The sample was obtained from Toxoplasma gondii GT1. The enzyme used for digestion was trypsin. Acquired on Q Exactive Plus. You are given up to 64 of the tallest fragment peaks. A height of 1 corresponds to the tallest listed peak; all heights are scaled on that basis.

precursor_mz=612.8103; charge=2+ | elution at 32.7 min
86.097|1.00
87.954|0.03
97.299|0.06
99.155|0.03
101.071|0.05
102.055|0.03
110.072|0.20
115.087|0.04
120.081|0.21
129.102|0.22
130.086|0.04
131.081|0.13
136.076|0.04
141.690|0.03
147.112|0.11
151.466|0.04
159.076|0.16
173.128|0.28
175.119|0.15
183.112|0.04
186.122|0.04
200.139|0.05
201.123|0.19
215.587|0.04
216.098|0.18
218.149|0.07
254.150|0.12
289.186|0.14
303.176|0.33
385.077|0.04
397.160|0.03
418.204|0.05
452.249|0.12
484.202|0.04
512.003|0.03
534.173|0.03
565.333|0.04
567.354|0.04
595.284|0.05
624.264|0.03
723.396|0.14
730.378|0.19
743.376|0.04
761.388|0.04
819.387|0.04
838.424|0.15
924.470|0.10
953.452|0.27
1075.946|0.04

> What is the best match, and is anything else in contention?
ASLDDGTLYAAK, 99%

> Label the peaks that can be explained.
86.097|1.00 imm(L/I)
87.954|0.03 unassigned
97.299|0.06 unassigned
99.155|0.03 unassigned
101.071|0.05 unassigned
102.055|0.03 unassigned
110.072|0.20 unassigned
115.087|0.04 unassigned
120.081|0.21 unassigned
129.102|0.22 y1-18
130.086|0.04 y1-17
131.081|0.13 a2
136.076|0.04 imm(Y)
141.690|0.03 unassigned
147.112|0.11 y1
151.466|0.04 unassigned
159.076|0.16 b2
173.128|0.28 unassigned
175.119|0.15 unassigned
183.112|0.04 unassigned
186.122|0.04 unassigned
200.139|0.05 y2-18
201.123|0.19 y2-17
215.587|0.04 unassigned
216.098|0.18 unassigned
218.149|0.07 y2
254.150|0.12 b3-18
289.186|0.14 y3
303.176|0.33 unassigned
385.077|0.04 unassigned
397.160|0.03 unassigned
418.204|0.05 unassigned
452.249|0.12 y4
484.202|0.04 b5-18
512.003|0.03 unassigned
534.173|0.03 unassigned
565.333|0.04 y5
567.354|0.04 unassigned
595.284|0.05 unassigned
624.264|0.03 unassigned
723.396|0.14 y7
730.378|0.19 unassigned
743.376|0.04 unassigned
761.388|0.04 unassigned
819.387|0.04 unassigned
838.424|0.15 y8
924.470|0.10 unassigned
953.452|0.27 y9
1075.946|0.04 unassigned

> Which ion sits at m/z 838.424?
m/z 838.424 = y8; the last 8 residues (DGTLYAAK), charge 1+.